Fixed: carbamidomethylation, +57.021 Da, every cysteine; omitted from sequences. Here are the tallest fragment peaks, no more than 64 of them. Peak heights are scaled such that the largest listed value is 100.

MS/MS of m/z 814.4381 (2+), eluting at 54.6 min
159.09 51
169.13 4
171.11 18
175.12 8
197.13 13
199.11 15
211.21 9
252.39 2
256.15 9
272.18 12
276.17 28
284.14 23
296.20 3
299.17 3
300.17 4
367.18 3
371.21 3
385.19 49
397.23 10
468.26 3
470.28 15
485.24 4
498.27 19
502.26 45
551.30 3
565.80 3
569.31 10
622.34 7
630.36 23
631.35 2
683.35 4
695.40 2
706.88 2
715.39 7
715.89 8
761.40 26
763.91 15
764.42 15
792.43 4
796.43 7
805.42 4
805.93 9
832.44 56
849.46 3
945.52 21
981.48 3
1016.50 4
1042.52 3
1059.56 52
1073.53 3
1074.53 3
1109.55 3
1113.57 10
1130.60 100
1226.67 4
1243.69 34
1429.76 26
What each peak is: Imm-W at 159.09; a2 at 171.11; y1 at 175.12; b2 at 199.11; internal PW-CO at 256.15; internal WI-CO at 272.18; y2 at 276.17; internal PW at 284.14; internal IAN at 299.17; internal WI at 300.17; b3-H2O at 367.18; internal WIA at 371.21; b3 at 385.19; internal PWI at 397.23; internal PWIA at 468.26; a4 at 470.28; b4 at 498.27; y4 at 502.26; b5-H2O at 551.30; y10(2+) at 565.80; b5 at 569.31; y11(2+) at 622.34; y5 at 630.36; b6 at 683.35; y12-NH3(2+) at 706.88; y12(2+) at 715.39; y12(2+) isotope at 715.89; y6 at 761.40; y13(2+) at 763.91; y13(2+) isotope at 764.42; b7 at 796.43; p-NH3(2+) at 805.93; y7 at 832.44; b8-H2O at 849.46; y8 at 945.52; b9-NH3 at 981.48; y9 at 1059.56; y10-NH3 at 1113.57; y10 at 1130.60; y11-NH3 at 1226.67; y11 at 1243.69; y12 at 1429.76
Putative peptide: TPWIANLAMKPETR, probability 99%
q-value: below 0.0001 | From protein: phosphoserine transaminase (serC, Q57BJ3) | Protein's organism: Brucella abortus

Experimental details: The sample was obtained from Brucella abortus. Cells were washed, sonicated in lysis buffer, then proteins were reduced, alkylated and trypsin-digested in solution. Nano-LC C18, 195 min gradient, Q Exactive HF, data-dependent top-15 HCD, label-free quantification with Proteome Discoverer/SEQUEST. Sample details: strain: 104-M; material: cells. Digestion of the proteins employed trypsin.